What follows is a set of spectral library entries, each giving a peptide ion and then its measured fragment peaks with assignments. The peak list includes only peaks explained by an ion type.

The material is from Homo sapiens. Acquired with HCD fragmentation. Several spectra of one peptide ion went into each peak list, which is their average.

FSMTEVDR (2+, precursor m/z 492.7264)
120.081	100% <F immonium>
175.120	36% <y1>
207.113	29% <a2>
235.108	11% <b2>
273.122	7% <y2-NH3>
389.216	8% <y3>
518.255	11% <y4>
619.307	31% <y5>
620.302	8% <y5 isotope>
750.352	36% <y6>
837.383	41% <y7>
Estimated confidence: 99%

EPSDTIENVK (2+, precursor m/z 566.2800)
129.103	33% <y1-H2O>
130.087	29% <y1-NH3>
147.113	44% <y1>
175.071	18% <SD-CO internal>
186.123	12% <NV-CO internal>
187.144	14% <TI-CO internal>
197.129	10% <TI-H2O internal>
199.108	10% <a2>
203.067	28% <SD internal>
209.093	100% <b2-H2O>
214.119	7% <NV internal>
215.139	10% <TI internal>
217.082	9% <DT internal>
243.136	6% <IE internal>
244.094	22% <EN internal>
246.182	25% <y2>
286.103	35% <SDT-H2O internal>
296.125	10% <b3-H2O>
304.115	25% <SDT internal>
343.162	7% <ENV internal>
343.199	19% <y3-NH3>
357.178	19% <IEN internal>
360.225	41% <y3>
400.711	8% <y7-H2O++>
411.152	18% <b4-H2O>
444.223	7% <y8-H2O++>
458.228	9% <TIEN internal>
471.256	32% <y4-H2O>
472.251	7% <y4-H2O isotope>
489.268	81% <y4>
512.201	23% <b5-H2O>
602.351	45% <y5>
703.398	56% <y6>
818.427	25% <y7>
887.449	18% <y8-H2O>
905.457	44% <y8>
Estimated confidence: 99%